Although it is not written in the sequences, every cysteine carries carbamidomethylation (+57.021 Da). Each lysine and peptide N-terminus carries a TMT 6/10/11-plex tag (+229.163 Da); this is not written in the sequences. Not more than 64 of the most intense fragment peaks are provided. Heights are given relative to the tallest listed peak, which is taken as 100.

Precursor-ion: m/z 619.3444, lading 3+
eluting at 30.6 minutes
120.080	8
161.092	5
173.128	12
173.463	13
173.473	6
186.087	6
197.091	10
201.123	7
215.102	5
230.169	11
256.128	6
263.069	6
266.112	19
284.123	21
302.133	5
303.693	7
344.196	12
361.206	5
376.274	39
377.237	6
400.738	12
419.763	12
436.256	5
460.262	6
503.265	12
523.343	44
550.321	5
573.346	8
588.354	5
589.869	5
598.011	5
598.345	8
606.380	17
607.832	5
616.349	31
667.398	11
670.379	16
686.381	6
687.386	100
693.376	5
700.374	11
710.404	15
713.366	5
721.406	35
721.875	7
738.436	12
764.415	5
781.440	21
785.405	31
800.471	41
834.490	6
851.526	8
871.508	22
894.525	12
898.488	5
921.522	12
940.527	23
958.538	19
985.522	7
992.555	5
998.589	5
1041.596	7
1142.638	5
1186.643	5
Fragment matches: y1 376.274, y2 523.343, y3 670.379, y4 785.405, y5 898.488, y6 985.522, b3 503.265, b4 616.349, b5 687.386, b6 800.471, b7 871.508, b8 958.538, b10 1186.643, y3-CH4SO 606.380, y4-CH4SO 721.406, y5-CH4SO 834.490, y6-CH4SO 921.522, y7-CH4SO 992.555, b8-H2O 940.527, a4 588.354, prec-CH4SO^3 598.011, internal SL-CO 173.128, internal SL 201.123, internal DM(ox) 263.069, immonium F 120.080, cleaved tag 230.169, prec-CH4SO^3 isotope 598.345
Putative IDs: {"SEGIALASLDM(ox)FK": "99%"}
Modifications: oxidation on M11
Molecular formula: C77[13C]8H140N16[15N]2O25S
Theoretical neutral mass: 1855.0167 Da
Intensity explained: 62%
Bond coverage: 10 of 12
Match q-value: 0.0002
Observed mass: 1855.011 Da

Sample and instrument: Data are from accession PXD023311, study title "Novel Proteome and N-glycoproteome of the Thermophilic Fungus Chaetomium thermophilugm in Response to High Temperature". In terms of species, the sample is from Thermochaetoides thermophila. Sample conditions: strain: CGMCC 3.17990; material: mycelium; medium: CCM medium; time: 3 days growth; temperature: 30, 50 and 55 °C mixed in one TMT set; fraction: 10. The peptides result from digestion with trypsin. The mass spectrometer used was Q Exactive Plus, with HCD as the fragmentation method.